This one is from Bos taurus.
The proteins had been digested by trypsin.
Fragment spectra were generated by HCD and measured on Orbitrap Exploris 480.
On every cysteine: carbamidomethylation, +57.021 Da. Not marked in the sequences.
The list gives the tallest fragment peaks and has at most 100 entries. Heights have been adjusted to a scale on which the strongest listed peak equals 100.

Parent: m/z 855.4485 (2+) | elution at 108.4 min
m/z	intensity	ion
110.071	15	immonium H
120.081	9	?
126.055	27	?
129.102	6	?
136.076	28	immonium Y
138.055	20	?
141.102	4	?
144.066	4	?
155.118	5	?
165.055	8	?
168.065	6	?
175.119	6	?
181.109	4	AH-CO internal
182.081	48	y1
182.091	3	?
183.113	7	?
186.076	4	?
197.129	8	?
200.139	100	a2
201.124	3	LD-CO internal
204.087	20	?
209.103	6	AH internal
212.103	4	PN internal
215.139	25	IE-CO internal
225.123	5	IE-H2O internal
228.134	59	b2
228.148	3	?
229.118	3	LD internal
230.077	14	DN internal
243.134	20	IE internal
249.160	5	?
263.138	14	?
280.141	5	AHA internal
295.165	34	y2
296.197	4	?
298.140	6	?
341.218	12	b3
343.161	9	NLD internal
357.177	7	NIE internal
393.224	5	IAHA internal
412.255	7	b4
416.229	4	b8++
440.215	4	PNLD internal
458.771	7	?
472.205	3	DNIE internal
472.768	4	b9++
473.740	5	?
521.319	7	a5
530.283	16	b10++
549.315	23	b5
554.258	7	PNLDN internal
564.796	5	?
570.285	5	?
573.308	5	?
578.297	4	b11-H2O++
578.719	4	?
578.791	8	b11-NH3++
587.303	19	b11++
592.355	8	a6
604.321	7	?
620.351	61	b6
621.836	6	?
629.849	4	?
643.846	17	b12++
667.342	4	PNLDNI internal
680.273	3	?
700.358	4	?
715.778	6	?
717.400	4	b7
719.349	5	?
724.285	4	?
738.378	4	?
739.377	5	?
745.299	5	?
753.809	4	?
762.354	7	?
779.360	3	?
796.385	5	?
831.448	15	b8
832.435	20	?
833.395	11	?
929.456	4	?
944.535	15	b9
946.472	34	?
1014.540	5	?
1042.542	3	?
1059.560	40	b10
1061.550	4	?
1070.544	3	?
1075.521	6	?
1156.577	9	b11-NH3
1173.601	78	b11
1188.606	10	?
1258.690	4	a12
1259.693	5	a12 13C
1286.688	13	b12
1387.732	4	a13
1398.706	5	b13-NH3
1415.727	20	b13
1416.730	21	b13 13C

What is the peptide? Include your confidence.
NIIAHAPNLDNIELY, probability 0.99

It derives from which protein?
Protein NDRG2 (NDRG2, Q3ZBA8), residues 205 to 219.

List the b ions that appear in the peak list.
b2, b3, b4, b5, b6, b7, b8, b9, b10, b11, b12 and b13.